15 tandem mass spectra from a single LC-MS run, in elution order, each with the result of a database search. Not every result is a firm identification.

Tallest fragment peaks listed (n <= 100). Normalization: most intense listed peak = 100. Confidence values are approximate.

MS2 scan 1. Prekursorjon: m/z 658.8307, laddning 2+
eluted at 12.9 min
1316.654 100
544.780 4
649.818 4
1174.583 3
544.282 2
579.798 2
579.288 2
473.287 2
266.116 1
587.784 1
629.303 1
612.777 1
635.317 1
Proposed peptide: AASPATESEAARR (90%)
PTMs: none | Formula: C52H89N19O21 | Bonds covered: 3 of 12
Fragment assignments:
* 473.287 = y4+
* 544.282 = y10++
* 579.288 = y11-NH3++
* 587.784 = y11++
* 649.818 = parent-H2O++
* 1174.583 = y11+
* 1316.654 = parent+

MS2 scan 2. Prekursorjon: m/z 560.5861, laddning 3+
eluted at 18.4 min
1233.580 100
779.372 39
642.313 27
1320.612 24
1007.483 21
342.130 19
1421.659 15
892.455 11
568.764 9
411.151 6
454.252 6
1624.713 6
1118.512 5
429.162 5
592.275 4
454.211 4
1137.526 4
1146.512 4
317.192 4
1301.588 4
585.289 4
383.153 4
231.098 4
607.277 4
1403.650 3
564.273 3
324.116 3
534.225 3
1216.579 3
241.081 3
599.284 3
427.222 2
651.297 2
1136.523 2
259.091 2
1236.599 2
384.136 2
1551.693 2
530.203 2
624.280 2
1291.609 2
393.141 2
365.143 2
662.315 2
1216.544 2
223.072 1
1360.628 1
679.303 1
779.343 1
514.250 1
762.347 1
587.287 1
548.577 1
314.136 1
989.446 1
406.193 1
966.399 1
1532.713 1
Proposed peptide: EETSPEDIHGMHAAR (99%)
PTMs: none | Formula: C68H106N22O26S | Bonds covered: 11 of 14
Fragment assignments:
* 231.098 = a2+
* 241.081 = b2-H2O+
* 259.091 = b2+
* 314.136 = int(SPE)
* 317.192 = y3+
* 342.130 = b3-H2O+
* 429.162 = b4-H2O+
* 454.252 = y4+
* 568.764 = y10++
* 585.289 = y5+
* 592.275 = int(PEDIH)
* 642.313 = y6+
* 762.347 = y7-NH3+
* 779.372 = y7+
* 892.455 = y8+
* 1007.483 = y9+
* 1118.512 = y10-H2O+
* 1136.523 = y10+
* 1216.544 = y11-NH3+
* 1233.580 = y11+
* 1320.612 = y12+
* 1403.650 = y13-H2O+
* 1421.659 = y13+

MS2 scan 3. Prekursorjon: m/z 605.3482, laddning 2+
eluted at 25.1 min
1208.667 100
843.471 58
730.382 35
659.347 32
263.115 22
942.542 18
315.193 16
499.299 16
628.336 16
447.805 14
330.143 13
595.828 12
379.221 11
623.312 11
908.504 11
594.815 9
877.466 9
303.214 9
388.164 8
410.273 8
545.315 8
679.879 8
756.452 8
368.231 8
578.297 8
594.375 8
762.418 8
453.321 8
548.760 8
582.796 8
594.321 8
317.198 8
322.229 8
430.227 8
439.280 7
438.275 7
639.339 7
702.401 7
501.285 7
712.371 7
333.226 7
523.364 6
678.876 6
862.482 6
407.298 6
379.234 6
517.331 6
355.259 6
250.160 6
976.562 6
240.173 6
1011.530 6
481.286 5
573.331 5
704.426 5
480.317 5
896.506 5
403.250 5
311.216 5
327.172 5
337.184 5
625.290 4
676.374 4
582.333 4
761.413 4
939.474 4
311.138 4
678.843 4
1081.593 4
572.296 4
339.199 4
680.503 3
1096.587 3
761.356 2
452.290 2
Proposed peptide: GPLVLAPSGDKR (90%)
PTMs: none | Formula: C53H92N16O16 | Bonds covered: 5 of 11
Fragment assignments:
* 240.173 = a3+
* 303.214 = y2+
* 480.317 = b5+
* 659.347 = y6+
* 712.371 = y7-H2O+
* 730.382 = y7+
* 843.471 = y8+
* 942.542 = y9+

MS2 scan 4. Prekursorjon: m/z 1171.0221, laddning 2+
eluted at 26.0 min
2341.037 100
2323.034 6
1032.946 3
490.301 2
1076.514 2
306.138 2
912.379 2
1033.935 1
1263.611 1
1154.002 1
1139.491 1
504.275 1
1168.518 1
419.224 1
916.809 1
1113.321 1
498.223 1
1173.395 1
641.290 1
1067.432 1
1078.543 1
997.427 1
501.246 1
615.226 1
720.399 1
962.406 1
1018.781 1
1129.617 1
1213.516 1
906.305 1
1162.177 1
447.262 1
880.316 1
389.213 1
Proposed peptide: LYAAVGSNSNVGENGM[Oxidation]ENEVDR (60%)
Fragment assignments:
* 389.213 = y3+
* 419.224 = b4+
* 912.379 = y17++
* 997.427 = y19++
* 1032.946 = y20++
* 2341.037 = parent+

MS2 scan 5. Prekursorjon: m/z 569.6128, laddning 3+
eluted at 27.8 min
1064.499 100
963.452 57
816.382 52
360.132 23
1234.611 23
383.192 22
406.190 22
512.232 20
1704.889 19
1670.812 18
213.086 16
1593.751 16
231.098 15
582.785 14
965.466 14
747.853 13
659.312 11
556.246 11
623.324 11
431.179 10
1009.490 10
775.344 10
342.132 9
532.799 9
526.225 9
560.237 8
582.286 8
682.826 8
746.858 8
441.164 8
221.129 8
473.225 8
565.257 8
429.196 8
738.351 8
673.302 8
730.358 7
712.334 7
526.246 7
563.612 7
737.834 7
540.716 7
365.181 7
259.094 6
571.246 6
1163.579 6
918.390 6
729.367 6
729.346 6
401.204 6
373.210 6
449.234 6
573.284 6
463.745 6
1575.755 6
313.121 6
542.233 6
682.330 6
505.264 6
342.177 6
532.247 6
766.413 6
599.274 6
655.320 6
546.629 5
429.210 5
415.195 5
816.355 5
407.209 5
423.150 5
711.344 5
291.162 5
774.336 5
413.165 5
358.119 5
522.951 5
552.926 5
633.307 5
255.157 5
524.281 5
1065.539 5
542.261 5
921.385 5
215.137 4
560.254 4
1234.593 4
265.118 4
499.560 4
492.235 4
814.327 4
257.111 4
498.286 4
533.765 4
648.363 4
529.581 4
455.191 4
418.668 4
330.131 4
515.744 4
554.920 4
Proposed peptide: LTEEAVTFSSHVDGSK (99%)
PTMs: none | Formula: C73H115N19O28 | Bonds covered: 12 of 15
Fragment assignments:
* 215.137 = b2+
* 291.162 = y3+
* 330.131 = int(EEA)
* 365.181 = y7++
* 401.204 = int(EAVT)
* 406.190 = y4+
* 429.196 = int(EEAV)
* 431.179 = int(TEEA)
* 473.225 = b4+
* 505.264 = y5+
* 526.246 = b5-H2O+
* 563.612 = parent-H2O+++
* 573.284 = y11-H2O++
* 582.286 = y11++
* 682.330 = y13++
* 682.826 = y13++ M+1
* 711.344 = y7-H2O+
* 712.334 = y7-NH3+
* 729.346 = y7+
* 737.834 = y14-H2O++
* 746.858 = y14++
* 816.382 = y8+
* 963.452 = y9+
* 1064.499 = y10+
* 1163.579 = y11+
* 1234.611 = y12+
* 1575.755 = y15-H2O+
* 1593.751 = y15+

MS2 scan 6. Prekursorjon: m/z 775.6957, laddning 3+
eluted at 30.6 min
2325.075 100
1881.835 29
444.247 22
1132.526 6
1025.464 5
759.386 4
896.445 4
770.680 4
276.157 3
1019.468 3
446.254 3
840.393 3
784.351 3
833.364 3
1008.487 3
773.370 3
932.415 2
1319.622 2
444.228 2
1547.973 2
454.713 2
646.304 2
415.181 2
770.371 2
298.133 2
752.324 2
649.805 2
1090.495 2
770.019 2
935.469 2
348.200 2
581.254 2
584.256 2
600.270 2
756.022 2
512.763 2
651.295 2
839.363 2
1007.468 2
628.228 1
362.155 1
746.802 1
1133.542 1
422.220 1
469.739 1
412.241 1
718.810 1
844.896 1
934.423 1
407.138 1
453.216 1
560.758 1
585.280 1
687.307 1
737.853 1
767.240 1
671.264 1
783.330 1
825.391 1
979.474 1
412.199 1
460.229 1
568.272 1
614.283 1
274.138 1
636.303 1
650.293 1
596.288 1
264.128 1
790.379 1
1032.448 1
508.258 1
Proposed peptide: RTYC[Carbamidomethyl]GNVGVQYMHISDPAEK (99%)
PTMs: carbamidomethylation on C4 | Formula: C99H153N29O32S2 | Bonds covered: 12 of 19
Fragment assignments:
* 276.157 = y2+
* 444.247 = y4+
* 454.713 = b8++
* 568.272 = b10++
* 581.254 = b4+
* 646.304 = y6+
* 649.805 = b11++
* 651.295 = y11-NH3++
* 737.853 = y13++
* 752.324 = b6+
* 759.386 = y7+
* 770.019 = parent-NH3+++
* 833.364 = b7-H2O+
* 840.393 = b14++
* 896.445 = y8+
* 932.415 = b16-H2O++
* 979.474 = a9+
* 1007.468 = b9+
* 1025.464 = b18++
* 1881.835 = b16+
* 2325.075 = parent+

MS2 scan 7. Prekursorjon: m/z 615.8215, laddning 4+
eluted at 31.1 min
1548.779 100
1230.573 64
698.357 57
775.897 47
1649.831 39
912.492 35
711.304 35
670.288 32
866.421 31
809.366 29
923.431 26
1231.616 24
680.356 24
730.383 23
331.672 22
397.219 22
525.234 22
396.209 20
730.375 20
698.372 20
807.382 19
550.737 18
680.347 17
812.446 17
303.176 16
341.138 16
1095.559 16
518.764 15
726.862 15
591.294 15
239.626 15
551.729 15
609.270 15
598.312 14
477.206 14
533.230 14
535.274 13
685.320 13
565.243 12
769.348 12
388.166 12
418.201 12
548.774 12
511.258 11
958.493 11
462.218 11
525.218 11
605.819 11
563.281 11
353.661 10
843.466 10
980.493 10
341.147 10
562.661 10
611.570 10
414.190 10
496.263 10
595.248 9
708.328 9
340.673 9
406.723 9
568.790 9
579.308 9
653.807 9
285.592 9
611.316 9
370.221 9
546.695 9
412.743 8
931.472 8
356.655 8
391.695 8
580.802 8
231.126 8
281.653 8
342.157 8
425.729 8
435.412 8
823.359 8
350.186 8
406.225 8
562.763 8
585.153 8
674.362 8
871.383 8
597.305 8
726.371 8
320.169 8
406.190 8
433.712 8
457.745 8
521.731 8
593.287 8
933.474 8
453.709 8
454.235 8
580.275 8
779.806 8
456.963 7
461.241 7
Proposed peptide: RHTTTTLTPDQIHDIGQAEVAR (90%)
PTMs: none | Formula: C103H170N34O36 | Bonds covered: 10 of 21
Fragment assignments:
* 239.626 = b4-H2O++
* 340.673 = b6-H2O++
* 341.147 = int(PDQ)
* 397.219 = b7-H2O++
* 406.225 = b7++
* 496.263 = b4+
* 579.308 = b5-H2O+
* 580.275 = b5-NH3+
* 597.305 = b5+
* 611.316 = parent-H2O++++
* 611.570 = parent-NH3++++
* 674.362 = b12-H2O++
* 680.347 = b6-H2O+
* 698.357 = b6+
* 726.371 = y13++
* 730.383 = y7+
* 843.466 = y8+
* 912.492 = b8+
* 958.493 = y9+
* 1095.559 = y10+
* 1548.779 = y14+
* 1649.831 = y15+
Probably co-isolated: HMQQWVLGPVHDDQR [z=3] - y2+ 303.176, y4+ 533.230, y5+ 670.288, b5+ 711.304, y8+ 923.431

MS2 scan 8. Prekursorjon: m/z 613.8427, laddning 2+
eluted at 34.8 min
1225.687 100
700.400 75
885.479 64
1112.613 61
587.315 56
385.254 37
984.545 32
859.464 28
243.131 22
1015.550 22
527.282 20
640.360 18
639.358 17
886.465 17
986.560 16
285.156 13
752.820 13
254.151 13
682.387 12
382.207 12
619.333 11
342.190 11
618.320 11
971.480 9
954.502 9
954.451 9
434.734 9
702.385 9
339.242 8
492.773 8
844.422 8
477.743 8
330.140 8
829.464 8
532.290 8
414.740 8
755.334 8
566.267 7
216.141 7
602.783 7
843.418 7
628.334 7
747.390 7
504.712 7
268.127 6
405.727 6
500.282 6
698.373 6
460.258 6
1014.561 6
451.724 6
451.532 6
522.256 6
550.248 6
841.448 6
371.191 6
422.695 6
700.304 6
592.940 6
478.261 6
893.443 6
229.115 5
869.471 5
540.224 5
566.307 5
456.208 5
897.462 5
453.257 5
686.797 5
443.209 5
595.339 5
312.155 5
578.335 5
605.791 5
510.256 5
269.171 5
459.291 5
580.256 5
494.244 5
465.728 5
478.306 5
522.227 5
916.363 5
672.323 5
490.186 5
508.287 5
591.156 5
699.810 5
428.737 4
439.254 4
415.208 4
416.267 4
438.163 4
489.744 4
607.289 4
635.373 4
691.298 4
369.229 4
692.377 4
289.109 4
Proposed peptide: LEVGQISDPIR (99%)
PTMs: none | Formula: C53H91N15O18 | Bonds covered: 6 of 10
Fragment assignments:
* 243.131 = b2+
* 285.156 = y5-H2O++
* 342.190 = y6-NH3++
* 385.254 = y3+
* 405.727 = y7-H2O++
* 434.734 = y8-NH3++
* 492.773 = y9++
* 500.282 = y4+
* 510.256 = b5-NH3+
* 527.282 = b5+
* 587.315 = y5+
* 640.360 = b6+
* 682.387 = y6-H2O+
* 700.400 = y6+
* 885.479 = y8+
* 984.545 = y9+

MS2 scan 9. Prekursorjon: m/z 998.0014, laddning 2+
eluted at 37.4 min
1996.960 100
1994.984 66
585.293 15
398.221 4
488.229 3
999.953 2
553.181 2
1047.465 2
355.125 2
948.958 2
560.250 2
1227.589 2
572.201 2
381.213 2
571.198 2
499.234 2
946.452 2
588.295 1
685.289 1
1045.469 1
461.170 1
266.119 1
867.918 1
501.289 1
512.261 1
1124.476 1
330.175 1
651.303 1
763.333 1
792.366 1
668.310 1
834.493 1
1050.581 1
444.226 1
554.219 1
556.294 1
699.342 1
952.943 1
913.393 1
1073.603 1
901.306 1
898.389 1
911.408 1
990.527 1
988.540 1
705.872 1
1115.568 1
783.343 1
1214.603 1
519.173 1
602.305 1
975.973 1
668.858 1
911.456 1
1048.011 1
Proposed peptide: FLHWLATEGQINPPDEK (90%)
PTMs: none | Formula: C92H135N23O27 | Bonds covered: 6 of 16
Fragment assignments:
* 398.221 = b3+
* 488.229 = y4+
* 585.293 = y5+
* 699.342 = y6+
* 705.872 = b12++
* 867.918 = y15++
* 1227.589 = y11+

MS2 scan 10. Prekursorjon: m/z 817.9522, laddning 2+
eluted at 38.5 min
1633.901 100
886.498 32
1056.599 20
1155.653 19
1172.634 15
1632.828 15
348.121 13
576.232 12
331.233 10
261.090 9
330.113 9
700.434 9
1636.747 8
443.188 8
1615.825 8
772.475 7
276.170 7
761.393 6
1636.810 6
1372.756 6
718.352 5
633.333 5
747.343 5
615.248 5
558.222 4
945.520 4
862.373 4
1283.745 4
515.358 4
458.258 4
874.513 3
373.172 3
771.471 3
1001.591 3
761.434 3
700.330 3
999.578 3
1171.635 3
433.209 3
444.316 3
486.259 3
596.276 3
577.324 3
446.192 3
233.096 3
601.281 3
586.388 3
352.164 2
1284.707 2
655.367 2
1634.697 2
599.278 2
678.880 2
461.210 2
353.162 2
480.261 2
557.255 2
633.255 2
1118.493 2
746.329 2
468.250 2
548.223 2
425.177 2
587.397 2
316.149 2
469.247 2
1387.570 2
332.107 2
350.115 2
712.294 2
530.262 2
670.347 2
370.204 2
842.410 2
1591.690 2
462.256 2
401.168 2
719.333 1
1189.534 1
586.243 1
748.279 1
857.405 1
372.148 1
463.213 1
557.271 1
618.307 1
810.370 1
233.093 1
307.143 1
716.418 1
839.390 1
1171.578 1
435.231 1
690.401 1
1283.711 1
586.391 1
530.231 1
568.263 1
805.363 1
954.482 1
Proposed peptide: GFFKPLAIGAPTPYR (90%)
PTMs: none | Formula: C80H119N19O18 | Bonds covered: 8 of 14
Fragment assignments:
* 352.164 = b3+
* 435.231 = y3+
* 462.256 = b4-H2O+
* 480.261 = b4+
* 577.324 = b5+
* 633.333 = y5+
* 690.401 = b6+
* 761.393 = y7+
* 761.434 = b7+
* 874.513 = b8+
* 945.520 = y9+
* 1155.653 = y11+
* 1283.745 = y12+
Probably co-isolated: MESLDGIDANAAILAK [z=2] - b2+ 261.090, y3+ 331.233, b3+ 348.121, y4+ 444.316, y5+ 515.358, b5+ 576.232, y6+ 586.391, b6+ 633.255, y7+ 700.434, y8+ 771.471, y9+ 886.498, y10+ 999.578, y11+ 1056.599, y12+ 1171.635, y13+ 1284.707

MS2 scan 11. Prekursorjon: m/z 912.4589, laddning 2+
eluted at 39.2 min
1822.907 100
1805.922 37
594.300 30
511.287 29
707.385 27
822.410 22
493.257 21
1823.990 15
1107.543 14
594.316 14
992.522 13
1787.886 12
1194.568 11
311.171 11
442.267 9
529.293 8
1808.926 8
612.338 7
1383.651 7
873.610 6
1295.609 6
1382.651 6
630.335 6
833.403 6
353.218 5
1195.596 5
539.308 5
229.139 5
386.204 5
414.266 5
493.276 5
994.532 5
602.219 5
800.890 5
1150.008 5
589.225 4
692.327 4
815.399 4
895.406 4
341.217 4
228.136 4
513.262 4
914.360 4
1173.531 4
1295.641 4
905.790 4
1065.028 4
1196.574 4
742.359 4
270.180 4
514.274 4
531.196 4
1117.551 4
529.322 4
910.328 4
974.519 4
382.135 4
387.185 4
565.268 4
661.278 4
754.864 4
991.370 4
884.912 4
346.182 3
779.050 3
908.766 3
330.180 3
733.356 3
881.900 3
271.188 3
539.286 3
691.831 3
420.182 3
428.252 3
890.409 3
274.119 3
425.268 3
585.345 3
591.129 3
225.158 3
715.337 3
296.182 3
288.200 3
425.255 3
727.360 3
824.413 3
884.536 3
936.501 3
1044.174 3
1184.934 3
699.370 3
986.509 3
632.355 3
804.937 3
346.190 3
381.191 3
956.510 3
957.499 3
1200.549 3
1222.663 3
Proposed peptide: AGVLTSTSDGLDITFNGR (99%)
PTMs: none | Formula: C77H126N22O29 | Bonds covered: 12 of 17
Fragment assignments:
* 228.136 = b3+
* 270.180 = int(GVL)
* 341.217 = b4+
* 346.182 = y3+
* 442.267 = b5+
* 493.257 = y4+
* 511.287 = b6-H2O+
* 529.293 = b6+
* 594.300 = y5+
* 612.338 = b7-H2O+
* 630.335 = b7+
* 691.831 = y13++
* 692.327 = y13++ M+1
* 699.370 = b8-H2O+
* 707.385 = y6+
* 733.356 = y14-H2O++
* 742.359 = y14++
* 822.410 = y7+
* 974.519 = y9-H2O+
* 992.522 = y9+
* 1107.543 = y10+
* 1117.551 = b12+
* 1194.568 = y11+
* 1295.609 = y12+
* 1382.651 = y13+
* 1383.651 = y13+ M+1

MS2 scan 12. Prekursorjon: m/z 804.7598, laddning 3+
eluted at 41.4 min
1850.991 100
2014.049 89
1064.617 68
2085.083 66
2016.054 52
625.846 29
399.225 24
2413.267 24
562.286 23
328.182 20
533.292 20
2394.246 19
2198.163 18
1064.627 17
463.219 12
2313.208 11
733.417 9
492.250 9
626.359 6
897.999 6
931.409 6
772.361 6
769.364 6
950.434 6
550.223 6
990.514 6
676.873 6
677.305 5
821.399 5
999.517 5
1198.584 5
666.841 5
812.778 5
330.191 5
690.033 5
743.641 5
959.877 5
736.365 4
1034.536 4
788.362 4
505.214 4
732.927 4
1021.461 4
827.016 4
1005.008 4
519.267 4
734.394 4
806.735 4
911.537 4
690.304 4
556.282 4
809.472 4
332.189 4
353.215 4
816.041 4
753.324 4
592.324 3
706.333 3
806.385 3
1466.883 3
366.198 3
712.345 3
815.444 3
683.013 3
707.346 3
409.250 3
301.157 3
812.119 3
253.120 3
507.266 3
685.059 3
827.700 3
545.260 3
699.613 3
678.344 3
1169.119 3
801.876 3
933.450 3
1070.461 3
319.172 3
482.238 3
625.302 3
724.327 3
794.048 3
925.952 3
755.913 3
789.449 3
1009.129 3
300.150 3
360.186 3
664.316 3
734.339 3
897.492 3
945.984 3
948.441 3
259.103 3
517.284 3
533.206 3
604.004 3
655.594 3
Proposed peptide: VDLAYGSNQLTWPGTHLVSVVR (90%)
PTMs: none | Formula: C109H170N30O32 | Bonds covered: 10 of 21
Fragment assignments:
* 259.103 = int(GSN)
* 328.182 = b3+
* 399.225 = b4+
* 463.219 = int(DLAY)
* 562.286 = b5+
* 625.846 = y11++
* 678.344 = a7+
* 706.333 = b7+
* 732.927 = y13++
* 897.492 = y16++
* 931.409 = b9-NH3+
* 948.441 = b9+
* 1034.536 = y19-NH3++
* 1064.617 = y10+
* 1850.991 = y17+
* 2014.049 = y18+
* 2085.083 = y19+
* 2198.163 = y20+
* 2313.208 = y21+

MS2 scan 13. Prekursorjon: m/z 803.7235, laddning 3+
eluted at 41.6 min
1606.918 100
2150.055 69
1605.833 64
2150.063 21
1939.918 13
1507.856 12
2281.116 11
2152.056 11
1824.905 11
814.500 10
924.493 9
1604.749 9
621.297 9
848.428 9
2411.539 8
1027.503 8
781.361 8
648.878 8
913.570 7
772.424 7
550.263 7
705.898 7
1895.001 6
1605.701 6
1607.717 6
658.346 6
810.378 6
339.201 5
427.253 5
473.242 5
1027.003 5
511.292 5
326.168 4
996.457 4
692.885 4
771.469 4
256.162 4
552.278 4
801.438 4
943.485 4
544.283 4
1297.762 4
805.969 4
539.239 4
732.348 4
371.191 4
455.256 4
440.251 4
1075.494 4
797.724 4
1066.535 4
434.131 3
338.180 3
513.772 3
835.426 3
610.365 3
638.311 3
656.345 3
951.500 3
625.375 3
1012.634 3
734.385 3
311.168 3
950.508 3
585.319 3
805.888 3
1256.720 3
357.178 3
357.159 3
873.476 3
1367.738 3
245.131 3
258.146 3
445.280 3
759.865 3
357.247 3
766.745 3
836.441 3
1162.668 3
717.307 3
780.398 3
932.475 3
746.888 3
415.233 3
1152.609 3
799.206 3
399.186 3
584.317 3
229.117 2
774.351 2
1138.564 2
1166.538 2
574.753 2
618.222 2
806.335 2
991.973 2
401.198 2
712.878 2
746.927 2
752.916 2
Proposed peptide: GAMPLDFAYAVHTSVGDTC[Carbamidomethyl]IGVK (90%)
PTMs: carbamidomethylation on C19 | Formula: C106H165N27O33S2 | Bonds covered: 5 of 22
Fragment assignments:
* 357.159 = b4+
* 797.724 = parent-H2O+++
* 1027.003 = y19++
* 1027.503 = y19++ M+1
* 1066.535 = y20-H2O++
* 1824.905 = y17+
* 1939.918 = y18+
* 2150.055 = y20+
* 2281.116 = y21+

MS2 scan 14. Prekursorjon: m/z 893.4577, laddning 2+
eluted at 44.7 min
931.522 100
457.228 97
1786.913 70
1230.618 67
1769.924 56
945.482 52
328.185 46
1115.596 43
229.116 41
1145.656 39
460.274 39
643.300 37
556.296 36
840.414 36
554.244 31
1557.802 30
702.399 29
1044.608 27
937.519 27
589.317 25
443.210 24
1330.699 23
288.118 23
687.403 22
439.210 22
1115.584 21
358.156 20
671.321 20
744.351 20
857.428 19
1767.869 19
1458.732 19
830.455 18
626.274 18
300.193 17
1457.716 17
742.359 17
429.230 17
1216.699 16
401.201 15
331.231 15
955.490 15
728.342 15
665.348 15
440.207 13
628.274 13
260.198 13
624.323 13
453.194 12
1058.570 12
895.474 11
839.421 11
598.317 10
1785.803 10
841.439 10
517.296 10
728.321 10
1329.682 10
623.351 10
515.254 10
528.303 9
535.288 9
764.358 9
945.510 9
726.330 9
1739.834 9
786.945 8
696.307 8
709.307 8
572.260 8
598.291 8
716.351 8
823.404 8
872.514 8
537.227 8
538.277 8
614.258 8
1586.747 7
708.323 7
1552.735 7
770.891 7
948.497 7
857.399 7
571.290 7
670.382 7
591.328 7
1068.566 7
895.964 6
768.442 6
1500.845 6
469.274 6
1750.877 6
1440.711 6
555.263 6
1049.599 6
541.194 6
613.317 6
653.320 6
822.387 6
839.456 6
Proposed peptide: VEVEVDGLDQLEEALK (99%)
PTMs: none | Formula: C77H128N18O30 | Bonds covered: 13 of 15
Fragment assignments:
* 229.116 = b2+
* 260.198 = y2+
* 300.193 = a3+
* 328.185 = b3+
* 331.231 = y3+
* 429.230 = a4+
* 443.210 = int(VEVD)
* 457.228 = b4+
* 460.274 = y4+
* 528.303 = a5+
* 538.277 = b5-H2O+
* 556.296 = b5+
* 589.317 = y5+
* 653.320 = b6-H2O+
* 665.348 = y12++
* 671.321 = b6+
* 702.399 = y6+
* 728.342 = b7+
* 770.891 = y14-NH3++
* 823.404 = b8-H2O+
* 830.455 = y7+
* 841.439 = b8+
* 945.482 = y8+
* 1058.570 = y9+
* 1115.596 = y10+
* 1230.618 = y11+
* 1329.682 = y12+
* 1440.711 = y13-H2O+
* 1458.732 = y13+
* 1557.802 = y14+

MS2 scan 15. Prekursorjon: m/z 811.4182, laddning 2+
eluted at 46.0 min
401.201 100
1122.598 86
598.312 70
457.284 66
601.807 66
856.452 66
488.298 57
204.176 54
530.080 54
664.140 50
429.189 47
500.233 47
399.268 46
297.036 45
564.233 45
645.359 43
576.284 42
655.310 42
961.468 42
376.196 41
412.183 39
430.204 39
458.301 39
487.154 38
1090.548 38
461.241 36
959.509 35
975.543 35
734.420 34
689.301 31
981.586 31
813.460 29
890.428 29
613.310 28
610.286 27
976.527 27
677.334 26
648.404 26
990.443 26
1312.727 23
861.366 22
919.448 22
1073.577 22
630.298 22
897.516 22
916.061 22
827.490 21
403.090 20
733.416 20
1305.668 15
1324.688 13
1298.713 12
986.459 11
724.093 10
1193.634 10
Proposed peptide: DALEAFIEAVTDSLK (90%)
PTMs: none | Formula: C72H116N16O26 | Bonds covered: 2 of 14
Fragment assignments:
* 500.233 = b5+
* 1122.598 = y10+
* 1193.634 = y11+

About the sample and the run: Sample species: Caulobacter vibrioides NA1000. Recorded for this sample: strain: NA1000; material: whole cells. The peptides result from digestion with trypsin. Run on timsTOF Pro.